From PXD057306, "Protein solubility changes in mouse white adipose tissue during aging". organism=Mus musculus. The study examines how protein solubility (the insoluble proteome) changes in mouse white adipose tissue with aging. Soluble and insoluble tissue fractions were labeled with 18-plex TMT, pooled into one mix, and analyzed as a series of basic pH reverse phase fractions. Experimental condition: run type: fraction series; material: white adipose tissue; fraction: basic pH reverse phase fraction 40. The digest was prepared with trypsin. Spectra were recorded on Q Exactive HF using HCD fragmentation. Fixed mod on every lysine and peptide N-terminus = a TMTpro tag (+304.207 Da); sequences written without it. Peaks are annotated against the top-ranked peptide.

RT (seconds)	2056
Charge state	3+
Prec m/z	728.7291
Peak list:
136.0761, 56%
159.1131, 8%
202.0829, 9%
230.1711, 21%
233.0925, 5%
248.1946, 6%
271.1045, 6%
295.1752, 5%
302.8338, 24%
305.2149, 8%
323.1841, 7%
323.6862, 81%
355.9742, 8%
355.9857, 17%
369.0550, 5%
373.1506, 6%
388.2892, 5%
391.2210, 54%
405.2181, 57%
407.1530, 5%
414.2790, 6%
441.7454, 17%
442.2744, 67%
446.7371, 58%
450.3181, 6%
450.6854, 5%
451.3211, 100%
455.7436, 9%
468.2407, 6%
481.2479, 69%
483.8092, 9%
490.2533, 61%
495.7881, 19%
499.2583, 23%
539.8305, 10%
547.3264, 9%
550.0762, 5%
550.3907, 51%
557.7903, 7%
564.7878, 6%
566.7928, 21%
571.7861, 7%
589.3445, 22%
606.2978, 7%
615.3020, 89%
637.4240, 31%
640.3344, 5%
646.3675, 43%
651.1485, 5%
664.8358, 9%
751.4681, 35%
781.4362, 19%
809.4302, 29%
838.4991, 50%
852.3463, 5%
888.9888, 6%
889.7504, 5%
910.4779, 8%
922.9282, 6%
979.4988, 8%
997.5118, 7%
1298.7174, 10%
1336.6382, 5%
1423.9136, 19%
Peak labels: y1 +K = 451.3211, y2 +V = 550.3907, y3 +S = 637.4240, y4 +N = 751.4681, y5 +S = 838.4991, b1 +H = 442.2744, b2 +F = 589.3445, b2 2+ = 295.1752, b3 +G = 646.3675, b3 2+ = 323.6862, b4 +Y = 809.4302, b4 2+ = 405.2181, b5 +T = 910.4779, b5 2+ = 455.7436, b6 +S = 997.5118, b6 2+ = 499.2583, b5-H2O 2+ = 446.7371, b6-H2O = 979.4988, b6-H2O 2+ = 490.2533, b7-H2O 2+ = 571.7861, b8-H2O 2+ = 615.3020, b9-H2O 2+ = 664.8358, a1 = 414.2790, a4 = 781.4362, internal SN = 202.0829, immonium Y = 136.0761, whole tag = 305.2149
Hits:
1. HFGYTSYSVSNSVK, very high, 99%
Formula: C87[13C]14H152N20[15N]4O29
Calculated monoisotopic mass: 2183.1508 Da
Backbone bonds with an ion: 11 of 13
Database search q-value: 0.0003
Protein's organism: Mus musculus
Measured neutral mass: 2183.165 Da